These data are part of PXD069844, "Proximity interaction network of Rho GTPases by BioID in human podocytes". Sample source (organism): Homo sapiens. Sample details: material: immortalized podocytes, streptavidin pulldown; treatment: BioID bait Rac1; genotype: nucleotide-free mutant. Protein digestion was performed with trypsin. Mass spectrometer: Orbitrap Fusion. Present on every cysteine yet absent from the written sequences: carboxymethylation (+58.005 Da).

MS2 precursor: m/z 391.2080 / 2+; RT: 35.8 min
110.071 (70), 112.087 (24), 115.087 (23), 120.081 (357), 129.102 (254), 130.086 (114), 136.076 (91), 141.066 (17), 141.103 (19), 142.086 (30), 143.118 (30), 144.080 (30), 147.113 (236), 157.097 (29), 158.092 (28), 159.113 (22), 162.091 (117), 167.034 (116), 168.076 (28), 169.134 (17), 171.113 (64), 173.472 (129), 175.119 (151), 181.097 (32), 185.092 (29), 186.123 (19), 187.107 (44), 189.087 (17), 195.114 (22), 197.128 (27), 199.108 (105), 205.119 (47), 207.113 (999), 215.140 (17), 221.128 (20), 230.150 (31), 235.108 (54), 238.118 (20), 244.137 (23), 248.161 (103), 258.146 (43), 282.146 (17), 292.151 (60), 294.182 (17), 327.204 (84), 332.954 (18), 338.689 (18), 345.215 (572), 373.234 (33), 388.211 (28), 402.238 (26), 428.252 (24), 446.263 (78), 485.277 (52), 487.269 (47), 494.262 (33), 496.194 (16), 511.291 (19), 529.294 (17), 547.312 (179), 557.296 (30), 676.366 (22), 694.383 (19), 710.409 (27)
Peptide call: SFTTPTK (99%)
PTMs: none
Monoisotopic mass: 780.4018 Da
Precursor mass error: -0.4 ppm
Bonds covered: 6 of 6
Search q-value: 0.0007
Residues the ladder does not order: none
Fragment annotation: y1 at 147.113; y2 at 248.161; y3 at 345.215; y4 at 446.263; y5 at 547.312; y6 at 694.383; b2 at 235.108; y1-H2O at 129.102; y1-NH3 at 130.086; y2-H2O at 230.150; y3-H2O at 327.204; y4-H2O at 428.252; y5-H2O at 529.294; y6-H2O at 676.366; y6-H2O++ at 338.689; a2 at 207.113; int TP-CO at 171.113; int TP-H2O at 181.097; int TP at 199.108; imm. F at 120.081